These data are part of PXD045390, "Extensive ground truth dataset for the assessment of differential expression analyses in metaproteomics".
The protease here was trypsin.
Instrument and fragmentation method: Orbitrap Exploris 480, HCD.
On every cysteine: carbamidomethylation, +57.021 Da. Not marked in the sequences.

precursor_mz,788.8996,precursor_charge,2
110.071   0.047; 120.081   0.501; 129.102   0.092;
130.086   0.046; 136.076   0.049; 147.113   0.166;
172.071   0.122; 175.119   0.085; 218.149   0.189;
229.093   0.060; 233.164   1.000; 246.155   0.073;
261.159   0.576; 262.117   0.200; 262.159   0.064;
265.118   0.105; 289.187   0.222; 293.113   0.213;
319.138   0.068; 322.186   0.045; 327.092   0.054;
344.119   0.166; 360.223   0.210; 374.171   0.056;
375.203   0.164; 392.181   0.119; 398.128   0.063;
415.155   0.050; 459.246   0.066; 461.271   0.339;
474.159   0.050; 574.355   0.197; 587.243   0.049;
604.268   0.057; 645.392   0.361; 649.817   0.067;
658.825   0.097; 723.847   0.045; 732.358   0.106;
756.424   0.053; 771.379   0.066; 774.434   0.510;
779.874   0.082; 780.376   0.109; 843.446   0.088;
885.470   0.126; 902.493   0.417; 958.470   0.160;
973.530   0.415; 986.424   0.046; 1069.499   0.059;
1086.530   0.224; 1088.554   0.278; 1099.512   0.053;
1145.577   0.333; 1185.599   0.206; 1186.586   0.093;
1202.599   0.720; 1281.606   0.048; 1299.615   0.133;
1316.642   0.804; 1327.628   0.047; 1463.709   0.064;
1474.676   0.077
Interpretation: IFNGGDAQEALTAAAK
Match probability: 0.99
Modified residues: none | Mass error: -2.9 ppm | Bond coverage: 15 of 15 | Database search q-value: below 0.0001 | Residues the ladder does not order: none
Assigned peaks:
110.071   0.047 "unassigned"; 120.081   0.501 "imm(F)"; 129.102   0.092 "y1-H2O";
130.086   0.046 "y1-NH3"; 136.076   0.049 "unassigned"; 147.113   0.166 "y1";
172.071   0.122 "int(NG)"; 175.119   0.085 "unassigned"; 218.149   0.189 "y2";
229.093   0.060 "int(NGG)"; 233.164   1.000 "a2"; 246.155   0.073 "unassigned";
261.159   0.576 "b2"; 262.117   0.200 "int(FN)"; 262.159   0.064 "unassigned";
265.118   0.105 "unassigned"; 289.187   0.222 "y3"; 293.113   0.213 "unassigned";
319.138   0.068 "int(FNG)"; 322.186   0.045 "unassigned"; 327.092   0.054 "unassigned";
344.119   0.166 "int(NGGD)"; 360.223   0.210 "y4"; 374.171   0.056 "unassigned";
375.203   0.164 "b3"; 392.181   0.119 "unassigned"; 398.128   0.063 "unassigned";
415.155   0.050 "unassigned"; 459.246   0.066 "unassigned"; 461.271   0.339 "y5";
474.159   0.050 "unassigned"; 574.355   0.197 "y6"; 587.243   0.049 "b6-NH3";
604.268   0.057 "b6"; 645.392   0.361 "y7"; 649.817   0.067 "y14-H2O(2+)";
658.825   0.097 "y14(2+)"; 723.847   0.045 "y15-NH3(2+)"; 732.358   0.106 "y15(2+)";
756.424   0.053 "y8-H2O"; 771.379   0.066 "unassigned"; 774.434   0.510 "y8";
779.874   0.082 "unassigned"; 780.376   0.109 "unassigned"; 843.446   0.088 "unassigned";
885.470   0.126 "y9-NH3"; 902.493   0.417 "y9"; 958.470   0.160 "unassigned";
973.530   0.415 "y10"; 986.424   0.046 "b10-NH3"; 1069.499   0.059 "unassigned";
1086.530   0.224 "unassigned"; 1088.554   0.278 "y11"; 1099.512   0.053 "b11-NH3";
1145.577   0.333 "y12"; 1185.599   0.206 "unassigned"; 1186.586   0.093 "unassigned";
1202.599   0.720 "y13"; 1281.606   0.048 "unassigned"; 1299.615   0.133 "y14-NH3";
1316.642   0.804 "y14"; 1327.628   0.047 "unassigned"; 1463.709   0.064 "y15";
1474.676   0.077 "unassigned"